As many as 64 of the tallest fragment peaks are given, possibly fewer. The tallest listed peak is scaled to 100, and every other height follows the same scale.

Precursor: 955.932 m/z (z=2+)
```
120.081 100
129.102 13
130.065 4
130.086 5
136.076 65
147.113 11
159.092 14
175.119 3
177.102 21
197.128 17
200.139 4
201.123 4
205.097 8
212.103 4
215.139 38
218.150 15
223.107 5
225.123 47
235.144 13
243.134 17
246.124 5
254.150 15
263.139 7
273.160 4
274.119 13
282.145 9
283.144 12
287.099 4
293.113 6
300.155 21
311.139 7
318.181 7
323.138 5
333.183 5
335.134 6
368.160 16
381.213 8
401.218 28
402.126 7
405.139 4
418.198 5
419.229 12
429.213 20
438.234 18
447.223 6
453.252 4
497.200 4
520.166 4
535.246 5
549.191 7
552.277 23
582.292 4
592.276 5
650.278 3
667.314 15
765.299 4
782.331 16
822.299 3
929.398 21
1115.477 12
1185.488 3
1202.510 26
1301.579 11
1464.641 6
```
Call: ELGFYVSWFDDNGYAK
Assignment confidence: almost certain
Runners-up: none
Intensity explained: 83%
Bond coverage: 13 of 15
Species: Treponema denticola
Observed mass: 1909.849 Da
Fragment annotation:
```
120.081 100 [immonium F]
129.102 13 [y1-H2O]
130.065 4 [?]
130.086 5 [y1-NH3]
136.076 65 [immonium Y]
147.113 11 [y1]
159.092 14 [immonium W]
175.119 3 [?]
177.102 21 [int(GF-CO)]
197.128 17 [?]
200.139 4 [y2-H2O]
201.123 4 [y2-NH3]
205.097 8 [int(GF)]
212.103 4 [?]
215.139 38 [a2]
218.150 15 [y2]
223.107 5 [?]
225.123 47 [b2-H2O]
235.144 13 [int(YV-CO)]
243.134 17 [b2]
246.124 5 [int(SW-CO)]
254.150 15 [?]
263.139 7 [int(YV)]
273.160 4 [?]
274.119 13 [int(SW)]
282.145 9 [b3-H2O]
283.144 12 [int(FY-CO)]
287.099 4 [int(DNG)]
293.113 6 [?]
300.155 21 [b3]
311.139 7 [int(FY)]
318.181 7 [int(LGF)]
323.138 5 [?]
333.183 5 [?]
335.134 6 [int(NGY)]
368.160 16 [int(GFY)]
381.213 8 [y3]
401.218 28 [?]
402.126 7 [int(DDNG)]
405.139 4 [?]
418.198 5 [?]
419.229 12 [a4]
429.213 20 [b4-H2O]
438.234 18 [y4]
447.223 6 [b4]
453.252 4 [?]
497.200 4 [?]
520.166 4 [?]
535.246 5 [y5-NH3]
549.191 7 [?]
552.277 23 [y5]
582.292 4 [?]
592.276 5 [b5-H2O]
650.278 3 [y6-NH3]
667.314 15 [?]
765.299 4 [y7-NH3]
782.331 16 [y7]
822.299 3 [?]
929.398 21 [y8]
1115.477 12 [y9]
1185.488 3 [y10-NH3]
1202.510 26 [y10]
1301.579 11 [y11]
1464.641 6 [y12]
```

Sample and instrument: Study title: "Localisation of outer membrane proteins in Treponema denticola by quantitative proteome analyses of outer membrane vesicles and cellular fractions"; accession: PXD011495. The analysed material came from Treponema denticola ATCC 35405. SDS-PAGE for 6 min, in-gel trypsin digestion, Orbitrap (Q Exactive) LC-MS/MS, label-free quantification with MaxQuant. Experimental condition: strain: ATCC 35405. The proteins underwent trypsin digestion. Measured on Q Exactive.